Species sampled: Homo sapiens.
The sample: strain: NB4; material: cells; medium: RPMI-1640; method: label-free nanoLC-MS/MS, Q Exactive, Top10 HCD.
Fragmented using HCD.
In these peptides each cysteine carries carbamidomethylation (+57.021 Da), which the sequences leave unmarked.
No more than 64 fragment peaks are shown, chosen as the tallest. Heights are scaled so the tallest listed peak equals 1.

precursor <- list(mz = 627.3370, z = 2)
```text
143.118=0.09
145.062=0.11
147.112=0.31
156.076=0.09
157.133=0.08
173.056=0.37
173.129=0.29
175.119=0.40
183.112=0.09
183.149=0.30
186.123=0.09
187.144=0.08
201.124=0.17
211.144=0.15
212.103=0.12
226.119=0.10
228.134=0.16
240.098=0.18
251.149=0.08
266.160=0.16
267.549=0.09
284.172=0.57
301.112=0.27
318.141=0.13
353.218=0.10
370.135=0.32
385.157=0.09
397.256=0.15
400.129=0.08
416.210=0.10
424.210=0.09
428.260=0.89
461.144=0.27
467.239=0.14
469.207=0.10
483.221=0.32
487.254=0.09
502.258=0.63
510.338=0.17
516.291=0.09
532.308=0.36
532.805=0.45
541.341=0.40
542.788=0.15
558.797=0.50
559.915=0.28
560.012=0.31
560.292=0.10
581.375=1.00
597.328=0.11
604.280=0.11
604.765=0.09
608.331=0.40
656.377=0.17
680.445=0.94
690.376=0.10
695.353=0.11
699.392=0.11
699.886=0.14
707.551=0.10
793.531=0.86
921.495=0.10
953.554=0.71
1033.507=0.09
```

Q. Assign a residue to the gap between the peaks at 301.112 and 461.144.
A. Observed 160.032, residue mass 160.031, matched to cysteine (C) with carbamidomethylation.

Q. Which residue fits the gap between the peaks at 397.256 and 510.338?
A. Spacing 113.082 -> leucine or isoleucine (L/I), residue mass 113.084.

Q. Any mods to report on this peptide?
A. Yes, record carbamylation on the N-terminus.

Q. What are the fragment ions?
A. 581.38 [y5+], 680.45 [y6+], 793.53 [y7+], 953.55 [y8+], 284.17 [y2+], 532.81 [y9-NH3++], 173.06 [b1+], 147.11 [y1+], 461.14 [b3+], 301.11 [b2+], 510.34 [y4+], 266.16 [y2-H2O+], 397.26 [y3+], 145.06 [a1+]

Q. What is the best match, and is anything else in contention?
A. [Carbamyl]-EQCLVALLHK (99%)